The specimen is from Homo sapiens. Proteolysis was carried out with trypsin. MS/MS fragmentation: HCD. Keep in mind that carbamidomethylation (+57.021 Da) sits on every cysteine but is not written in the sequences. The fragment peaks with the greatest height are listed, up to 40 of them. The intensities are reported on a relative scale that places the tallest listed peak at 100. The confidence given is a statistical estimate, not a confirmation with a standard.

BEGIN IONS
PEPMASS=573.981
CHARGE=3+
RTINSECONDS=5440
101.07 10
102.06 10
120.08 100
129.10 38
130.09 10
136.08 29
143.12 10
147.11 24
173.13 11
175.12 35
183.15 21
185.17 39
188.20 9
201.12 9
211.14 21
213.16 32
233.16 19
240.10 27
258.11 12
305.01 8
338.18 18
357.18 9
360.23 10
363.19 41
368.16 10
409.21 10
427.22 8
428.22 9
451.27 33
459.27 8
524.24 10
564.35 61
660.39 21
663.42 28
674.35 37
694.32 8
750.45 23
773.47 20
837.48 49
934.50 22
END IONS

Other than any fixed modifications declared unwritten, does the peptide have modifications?
No modification to report.

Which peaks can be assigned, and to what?
564.35 (y4) | 837.48 (y7) | 175.12 (y1) | 451.27 (y3) | 136.08 (imm Y) | 663.42 (y5) | 240.10 (b2-H2O) | 750.45 (y6) | 338.18 (y2) | 258.11 (b2) | 368.16 (b3-H2O) | 102.06 (a1) | 101.07 (imm Q)

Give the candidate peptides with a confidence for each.
* EQQPLSSLSSVLLYR (near certain)

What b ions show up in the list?
b2.

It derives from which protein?
Serine/threonine-protein kinase 11-interacting protein (STK11IP, Q8N1F8), residues 1012 to 1026.

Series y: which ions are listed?
y1, y2, y3, y4, y5, y6 and y7.

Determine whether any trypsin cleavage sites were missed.
No.